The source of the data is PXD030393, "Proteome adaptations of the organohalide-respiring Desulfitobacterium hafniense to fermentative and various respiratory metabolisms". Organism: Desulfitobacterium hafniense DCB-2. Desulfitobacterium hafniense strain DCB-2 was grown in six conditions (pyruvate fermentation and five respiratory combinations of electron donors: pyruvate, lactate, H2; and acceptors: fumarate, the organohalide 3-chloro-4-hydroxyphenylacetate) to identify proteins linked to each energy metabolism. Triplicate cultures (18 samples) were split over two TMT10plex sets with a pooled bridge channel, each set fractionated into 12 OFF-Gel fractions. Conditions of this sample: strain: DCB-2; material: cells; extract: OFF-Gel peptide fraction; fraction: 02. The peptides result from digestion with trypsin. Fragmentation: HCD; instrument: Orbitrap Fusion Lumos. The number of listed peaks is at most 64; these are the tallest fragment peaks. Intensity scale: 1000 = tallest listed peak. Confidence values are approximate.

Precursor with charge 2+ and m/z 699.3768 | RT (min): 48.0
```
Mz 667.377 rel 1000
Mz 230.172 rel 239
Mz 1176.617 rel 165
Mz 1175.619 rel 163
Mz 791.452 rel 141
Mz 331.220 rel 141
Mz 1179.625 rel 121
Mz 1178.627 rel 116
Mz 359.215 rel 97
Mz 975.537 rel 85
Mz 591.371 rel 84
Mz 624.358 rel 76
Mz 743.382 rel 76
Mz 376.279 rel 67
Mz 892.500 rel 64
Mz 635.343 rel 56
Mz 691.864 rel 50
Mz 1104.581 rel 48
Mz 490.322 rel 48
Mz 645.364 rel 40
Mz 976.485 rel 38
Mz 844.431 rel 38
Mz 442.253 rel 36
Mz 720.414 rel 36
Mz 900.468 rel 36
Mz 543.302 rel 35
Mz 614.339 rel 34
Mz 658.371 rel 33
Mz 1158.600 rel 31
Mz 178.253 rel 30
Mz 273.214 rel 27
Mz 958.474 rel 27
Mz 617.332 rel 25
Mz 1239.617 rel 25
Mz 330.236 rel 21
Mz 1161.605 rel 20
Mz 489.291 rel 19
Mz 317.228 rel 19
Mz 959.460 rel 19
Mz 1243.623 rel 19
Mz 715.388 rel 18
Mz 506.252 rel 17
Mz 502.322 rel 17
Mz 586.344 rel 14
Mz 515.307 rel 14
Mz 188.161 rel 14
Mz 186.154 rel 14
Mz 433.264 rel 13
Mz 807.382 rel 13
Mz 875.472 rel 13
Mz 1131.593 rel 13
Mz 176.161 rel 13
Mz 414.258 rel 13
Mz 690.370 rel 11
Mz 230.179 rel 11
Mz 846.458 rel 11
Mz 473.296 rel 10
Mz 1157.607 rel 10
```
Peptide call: (tmt)-EM(ox)TAETNK(tmt) 99%
Calculated mass: 1396.7274 Da
Precursor error: +8.3 ppm
Intensity explained: 63%
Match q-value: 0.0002
From protein: Transcriptional regulator, PadR-like family (Dhaf_0838, B8FX15)
Organism: Desulfitobacterium hafniense
What each peak is:
* 376.279 = y1
* 490.322 = y2
* 591.371 = y3
* 720.414 = y4
* 791.452 = y5
* 892.500 = y6
* 359.215 = b1
* 506.252 = b2
* 807.382 = b5
* 473.296 = y2-17
* 875.472 = y6-17
* 975.537 = y7-64
* 442.253 = b2-64
* 543.302 = b3-64
* 614.339 = b4-64
* 743.382 = b5-64
* 844.431 = b6-64
* 958.474 = b7-64
* 331.220 = a1
* 667.377 = prec-64^2
* 690.370 = prec-18^2
* 230.172 = tag ion